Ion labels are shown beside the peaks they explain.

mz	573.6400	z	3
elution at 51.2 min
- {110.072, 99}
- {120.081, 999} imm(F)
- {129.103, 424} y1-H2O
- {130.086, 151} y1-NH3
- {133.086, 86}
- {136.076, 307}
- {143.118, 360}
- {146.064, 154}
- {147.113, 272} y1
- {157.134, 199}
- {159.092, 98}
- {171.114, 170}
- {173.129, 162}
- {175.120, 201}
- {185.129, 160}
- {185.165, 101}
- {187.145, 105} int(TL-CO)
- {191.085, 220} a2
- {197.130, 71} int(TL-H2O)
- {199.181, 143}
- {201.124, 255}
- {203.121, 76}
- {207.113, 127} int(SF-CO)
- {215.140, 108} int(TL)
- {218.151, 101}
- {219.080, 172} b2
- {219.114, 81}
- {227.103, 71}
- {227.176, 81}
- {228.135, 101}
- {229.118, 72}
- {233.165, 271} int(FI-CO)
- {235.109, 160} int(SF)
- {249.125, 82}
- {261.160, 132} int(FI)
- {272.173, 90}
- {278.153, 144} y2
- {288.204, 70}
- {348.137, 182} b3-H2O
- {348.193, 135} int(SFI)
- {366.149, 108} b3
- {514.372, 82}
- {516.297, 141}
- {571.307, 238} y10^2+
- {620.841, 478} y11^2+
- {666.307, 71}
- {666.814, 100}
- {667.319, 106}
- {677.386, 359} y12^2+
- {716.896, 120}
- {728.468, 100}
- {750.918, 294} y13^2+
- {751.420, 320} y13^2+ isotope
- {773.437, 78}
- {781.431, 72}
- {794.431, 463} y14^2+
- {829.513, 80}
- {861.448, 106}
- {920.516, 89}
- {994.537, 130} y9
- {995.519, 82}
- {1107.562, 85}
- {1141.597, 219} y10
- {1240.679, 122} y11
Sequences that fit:
1) MSFIVFSTRGTTLMK, confident, 99%
Modified residues: none
Formula: C77H127N19O21S2
Mass error: +5.0 ppm
Species: Homo sapiens
Observed mass: 1717.898 Da
Residues whose order the peaks leave open: S7-L13

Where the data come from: Sample: Homo sapiens. The digestion used trypsin. Fragmentation type: HCD.